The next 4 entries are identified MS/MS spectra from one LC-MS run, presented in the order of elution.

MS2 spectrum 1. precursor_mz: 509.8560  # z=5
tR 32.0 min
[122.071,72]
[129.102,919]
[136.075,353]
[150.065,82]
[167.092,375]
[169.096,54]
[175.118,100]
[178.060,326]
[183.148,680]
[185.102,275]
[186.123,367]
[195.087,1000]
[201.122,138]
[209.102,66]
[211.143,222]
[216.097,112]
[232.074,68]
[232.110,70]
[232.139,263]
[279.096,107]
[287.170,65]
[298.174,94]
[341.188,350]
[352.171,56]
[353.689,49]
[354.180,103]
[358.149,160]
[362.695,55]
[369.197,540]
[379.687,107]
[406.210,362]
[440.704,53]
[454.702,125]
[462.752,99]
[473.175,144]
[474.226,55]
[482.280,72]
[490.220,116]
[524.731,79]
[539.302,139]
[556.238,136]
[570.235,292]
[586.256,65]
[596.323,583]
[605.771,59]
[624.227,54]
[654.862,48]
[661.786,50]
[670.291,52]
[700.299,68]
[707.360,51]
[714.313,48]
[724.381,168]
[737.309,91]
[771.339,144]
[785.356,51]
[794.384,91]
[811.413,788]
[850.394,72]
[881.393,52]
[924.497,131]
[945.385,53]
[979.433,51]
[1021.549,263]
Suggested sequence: GHYDINAHAC[Carbamidomethyl]VTGKPISQGGIHGR - 99%
Mods: carbamidomethylation on C10
Chemical formula: C108H169N37O33S
Precursor mass error: +1.3 ppm
Backbone bonds with an ion: 20 of 23
Order taken from the database: G1-H2, V11-T12, G13-K14
What each peak is: {"b2": 195.087, "y8": 811.413, "internal-PI-CO": 183.148, "y6": 596.323, "y3": 369.197, "a2": 167.092, "internal-GK": 186.123, "y8++": 406.210, "immonium Y": 136.075, "y10+++": 341.188, "b10++": 570.235, "y3++": 185.102, "y2": 232.139, "y10": 1021.549, "internal-PI": 211.143, "y7": 724.381, "b3": 358.149, "b7": 771.339, "b4": 473.175, "y5": 539.302, "internal-VT": 201.122, "y9": 924.497, "b8++": 454.702, "b9++": 490.220, "internal-SQ": 216.097, "internal-YD": 279.096, "y7-NH3++": 354.180, "y1": 175.118, "y9++": 462.752, "internal-PIS": 298.174, "y8-NH3": 794.384, "y4": 482.280, "internal-AC[Carbamidomethyl]": 232.074, "b6": 700.299, "internal-AH": 209.102, "internal-TGK": 287.170, "b5": 586.256, "y3-NH3": 352.171, "y7++": 362.695, "b12++": 670.291, "y7-NH3": 707.360, "b9": 979.433, "b12-NH3++": 661.786}

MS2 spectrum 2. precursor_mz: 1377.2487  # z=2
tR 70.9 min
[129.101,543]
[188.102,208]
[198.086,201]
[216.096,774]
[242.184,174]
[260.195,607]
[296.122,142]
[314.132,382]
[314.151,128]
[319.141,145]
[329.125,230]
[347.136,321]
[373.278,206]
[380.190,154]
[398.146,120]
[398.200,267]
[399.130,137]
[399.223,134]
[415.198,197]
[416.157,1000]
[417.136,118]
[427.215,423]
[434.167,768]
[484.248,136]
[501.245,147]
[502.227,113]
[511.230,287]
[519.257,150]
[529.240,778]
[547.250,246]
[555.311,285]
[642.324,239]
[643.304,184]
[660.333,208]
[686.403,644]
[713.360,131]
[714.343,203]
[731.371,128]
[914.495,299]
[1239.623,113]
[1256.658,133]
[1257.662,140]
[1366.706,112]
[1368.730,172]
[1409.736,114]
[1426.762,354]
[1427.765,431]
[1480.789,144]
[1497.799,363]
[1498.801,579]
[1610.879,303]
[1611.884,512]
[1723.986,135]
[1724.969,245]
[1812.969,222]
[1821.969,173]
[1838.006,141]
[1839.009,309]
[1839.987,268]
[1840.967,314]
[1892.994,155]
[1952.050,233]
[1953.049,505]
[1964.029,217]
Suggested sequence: NTMSLLAANNLLAGLRGEPMPSELKL - 90%
Mods: none
Chemical formula: C119H205N33O37S2
Precursor mass error: +7.7 ppm
Backbone bonds with an ion: 16 of 25
Order taken from the database: N1-T2, N10-L11, G14-L15, R16-E18, P19-M20, P21-E23, K25-L26
What each peak is: {"b4-H2O": 416.157, "b5-H2O": 529.240, "b2": 216.096, "b4": 434.167, "y6": 686.403, "y2": 260.195, "b15 M+1": 1498.801, "y15 M+1": 1611.884, "y18 M+1": 1953.049, "y13 M+1": 1427.765, "internal-PSEL": 427.215, "internal-PSE": 314.132, "b15": 1497.799, "y13": 1426.762, "b3": 347.136, "y15": 1610.879, "y8": 914.495, "internal-PSELK": 555.311, "b5": 547.250, "b6-H2O": 642.324, "y18": 1952.050, "b3-H2O": 329.125, "b6": 660.333, "a2": 188.102, "y3": 373.278, "b7-NH3": 714.343, "b2-H2O": 198.086, "b6-NH3": 643.304, "y2-H2O": 242.184, "a5": 519.257, "a3": 319.141, "internal-PSE-H2O": 296.122, "y17": 1838.006, "b12 M+1": 1257.662, "b12": 1256.658, "b7-H2O": 713.360, "b7": 731.371, "b4-NH3": 417.136, "y13-NH3": 1409.736, "b12-NH3": 1239.623, "b14-H2O": 1366.706}

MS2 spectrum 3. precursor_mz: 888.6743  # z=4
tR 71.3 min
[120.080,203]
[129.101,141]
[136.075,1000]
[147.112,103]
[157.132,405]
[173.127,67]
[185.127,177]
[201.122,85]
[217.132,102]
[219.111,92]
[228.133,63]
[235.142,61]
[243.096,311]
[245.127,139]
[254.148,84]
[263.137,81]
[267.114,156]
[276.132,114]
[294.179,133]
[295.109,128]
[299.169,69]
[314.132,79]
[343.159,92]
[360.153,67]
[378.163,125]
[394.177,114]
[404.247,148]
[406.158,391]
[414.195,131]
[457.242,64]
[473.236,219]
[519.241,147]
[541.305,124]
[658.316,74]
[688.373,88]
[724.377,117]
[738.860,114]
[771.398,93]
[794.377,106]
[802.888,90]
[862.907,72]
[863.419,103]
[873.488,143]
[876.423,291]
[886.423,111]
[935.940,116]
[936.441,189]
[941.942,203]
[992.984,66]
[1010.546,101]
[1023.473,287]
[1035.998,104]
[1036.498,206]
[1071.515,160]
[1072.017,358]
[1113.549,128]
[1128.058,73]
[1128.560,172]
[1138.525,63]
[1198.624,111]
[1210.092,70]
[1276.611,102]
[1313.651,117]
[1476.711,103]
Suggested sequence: AINDPFIDLNYMVYMFQYDSTHGKFHGTVK - 99%
Mods: none
Chemical formula: C164H235N39O46S2
Precursor mass error: -0.3 ppm
Backbone bonds with an ion: 21 of 29
Order taken from the database: A1-I2, P5-F6, L9-N10, M12-V13, S20-T21, G23-K24, G27-V29
What each peak is: {"immonium Y": 136.075, "a2": 157.132, "y15++": 876.423, "y17++": 1023.473, "internal-DPFI": 473.236, "immonium F": 120.080, "y16++": 941.942, "b2": 185.127, "internal-YM-CO": 267.114, "y4": 404.247, "y8": 873.488, "y1-H2O": 129.101, "internal-PF": 245.127, "b4": 414.195, "internal-YM": 295.109, "b10": 1113.549, "y5": 541.305, "y12": 1313.651, "y13++": 738.860, "internal-FQ": 276.132, "internal-YMV": 394.177, "y11": 1198.624, "b8": 886.423, "y14-NH3++": 794.377, "y13": 1476.711, "y1": 147.112, "b11": 1276.611, "internal-PF-CO": 217.132, "y9": 1010.546, "b7": 771.398, "internal-IND": 343.159, "y14++": 802.888, "y6": 688.373, "internal-TV": 201.122, "internal-VY": 263.137, "b6": 658.316, "b3": 299.169, "internal-DPF": 360.153, "internal-TV-CO": 173.127, "y19++": 1138.525, "internal-IN": 228.133, "internal-VY-CO": 235.142}

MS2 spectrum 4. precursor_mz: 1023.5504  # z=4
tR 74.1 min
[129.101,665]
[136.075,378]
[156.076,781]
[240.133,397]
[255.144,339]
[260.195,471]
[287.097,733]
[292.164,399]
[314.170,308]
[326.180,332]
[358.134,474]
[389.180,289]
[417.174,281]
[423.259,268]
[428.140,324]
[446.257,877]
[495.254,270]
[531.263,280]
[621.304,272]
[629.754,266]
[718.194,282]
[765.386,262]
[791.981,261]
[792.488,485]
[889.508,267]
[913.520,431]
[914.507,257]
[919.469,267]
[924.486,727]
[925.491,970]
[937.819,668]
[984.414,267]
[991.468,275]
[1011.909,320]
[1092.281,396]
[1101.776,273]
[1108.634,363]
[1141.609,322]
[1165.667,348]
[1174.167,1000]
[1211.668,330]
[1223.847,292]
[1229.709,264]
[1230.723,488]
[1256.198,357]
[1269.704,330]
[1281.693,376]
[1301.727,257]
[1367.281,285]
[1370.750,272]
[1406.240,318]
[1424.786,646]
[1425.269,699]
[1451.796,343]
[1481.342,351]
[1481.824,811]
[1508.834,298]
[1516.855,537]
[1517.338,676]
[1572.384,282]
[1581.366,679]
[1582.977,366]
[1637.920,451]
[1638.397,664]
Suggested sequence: DGNASGTTLLEALDC[Carbamidomethyl]ILPPTRPTDKPLRLPLQDVYKI - 90%
Mods: carbamidomethylation on C15
Chemical formula: C181H300N48O57S
Precursor mass error: -1.2 ppm
Backbone bonds with an ion: 13 of 36
Order taken from the database: D1-N3, S5-L9, C15-I16, P18-D24, K25-V34, K36-I37
What each peak is: {"y20++": 1174.167, "b3": 287.097, "y27++": 1581.366, "y24++": 1424.786, "y26++": 1516.855, "y21++": 1230.723, "y13++ M+1": 792.488, "b4": 358.134, "y2": 260.195, "y28++": 1637.920, "y28+++": 1092.281, "immonium Y": 136.075, "y13": 1582.977, "y25++": 1481.342, "y20-NH3++": 1165.667, "b5-NH3": 428.140, "internal-LEA": 314.170, "y23++": 1367.281, "y27-H2O++": 1572.384, "y3": 423.259, "y13++": 791.981}

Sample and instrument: Species of origin: Homo sapiens. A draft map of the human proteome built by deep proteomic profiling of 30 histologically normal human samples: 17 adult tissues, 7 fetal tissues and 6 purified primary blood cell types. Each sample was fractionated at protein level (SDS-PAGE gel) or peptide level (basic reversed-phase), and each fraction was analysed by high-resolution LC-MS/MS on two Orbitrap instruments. Recorded for this sample: clinical group: histologically normal; time: fetal; material: liver; extract: basic reversed-phase peptide fractionation; method: basic reversed-phase fractionation, LTQ Orbitrap Elite; fraction: 03. Ions fragmented via HCD.